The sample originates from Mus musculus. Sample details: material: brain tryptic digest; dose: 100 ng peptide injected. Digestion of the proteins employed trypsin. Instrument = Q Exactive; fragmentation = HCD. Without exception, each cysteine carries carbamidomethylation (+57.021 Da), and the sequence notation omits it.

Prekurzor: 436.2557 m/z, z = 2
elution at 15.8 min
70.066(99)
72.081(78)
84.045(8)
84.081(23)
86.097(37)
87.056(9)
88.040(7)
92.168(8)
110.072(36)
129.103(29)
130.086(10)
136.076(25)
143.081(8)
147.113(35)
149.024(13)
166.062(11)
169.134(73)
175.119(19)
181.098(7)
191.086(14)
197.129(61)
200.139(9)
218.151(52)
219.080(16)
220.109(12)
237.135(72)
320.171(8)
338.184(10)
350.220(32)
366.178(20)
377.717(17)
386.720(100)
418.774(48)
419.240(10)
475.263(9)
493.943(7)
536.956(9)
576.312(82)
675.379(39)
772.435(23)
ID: VPVTQATR (prob. 99%)
Modified residues: none
Chemical formula: C37H66N12O12
Precursor mass error: +5.2 ppm
Matched intensity: 51%
Protein: Protein transport protein Sec23A (Sec23a, Q01405)
Position in protein: 209-216
Organism: Mus musculus
Stretches of unproven order: Q5-T7
Assignments:
70.066(99) (Imm-P)
72.081(78) (Imm-V)
84.045(8) (Imm-Q-NH3)
84.081(23) (n/a)
86.097(37) (n/a)
87.056(9) (n/a)
88.040(7) (n/a)
92.168(8) (n/a)
110.072(36) (n/a)
129.103(29) (n/a)
130.086(10) (n/a)
136.076(25) (n/a)
143.081(8) (n/a)
147.113(35) (n/a)
149.024(13) (n/a)
166.062(11) (n/a)
169.134(73) (a2)
175.119(19) (y1)
181.098(7) (n/a)
191.086(14) (n/a)
197.129(61) (b2)
200.139(9) (n/a)
218.151(52) (n/a)
219.080(16) (n/a)
220.109(12) (n/a)
237.135(72) (n/a)
320.171(8) (n/a)
338.184(10) (n/a)
350.220(32) (n/a)
366.178(20) (n/a)
377.717(17) (y7-H2O++)
386.720(100) (y7++)
418.774(48) (n/a)
419.240(10) (n/a)
475.263(9) (y4)
493.943(7) (n/a)
536.956(9) (n/a)
576.312(82) (y5)
675.379(39) (y6)
772.435(23) (y7)